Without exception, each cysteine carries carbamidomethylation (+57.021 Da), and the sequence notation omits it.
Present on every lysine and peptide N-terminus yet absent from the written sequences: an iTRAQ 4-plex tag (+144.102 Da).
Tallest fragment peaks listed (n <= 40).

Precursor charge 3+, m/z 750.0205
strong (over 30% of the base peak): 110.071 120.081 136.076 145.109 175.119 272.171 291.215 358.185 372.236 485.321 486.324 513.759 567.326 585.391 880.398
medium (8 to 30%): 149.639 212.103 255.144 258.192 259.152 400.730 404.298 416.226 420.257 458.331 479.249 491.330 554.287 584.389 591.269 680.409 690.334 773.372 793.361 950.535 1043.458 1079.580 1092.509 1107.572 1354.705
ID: QGCTVTVSDLYSMNFEPR
P(correct): 0.90
PTMs: only the fixed ones
Precursor mass error: -1.1 ppm
Share of listed intensity explained: 33%
Backbone bonds with an ion: 8 of 17
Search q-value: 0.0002
Protein: Ribosyldihydronicotinamide dehydrogenase [quinone] (Nqo2, Q9JI75)
Protein's organism: Mus musculus
Precursor neutral mass: 2247.040 Da
Residues whose order the peaks leave open: Q1-T4, T6-D9, M13-E16
Ions assigned:
immonium F	120.08
immonium Y	136.08
tag ion	145.11
y1	175.12
y2-NH3	255.14
y2	272.17
b4	591.27
b5	690.33
b6-H2O	773.37
y6	793.36
y7	880.40
y8	1043.46
b9	1092.51

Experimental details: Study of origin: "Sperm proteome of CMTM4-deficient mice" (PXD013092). The sample is from Mus musculus. Sample details: material: sperm; itraq mix: Cmtm4 knockout and wild type. Digestion: trypsin. Data acquired on Q Exactive.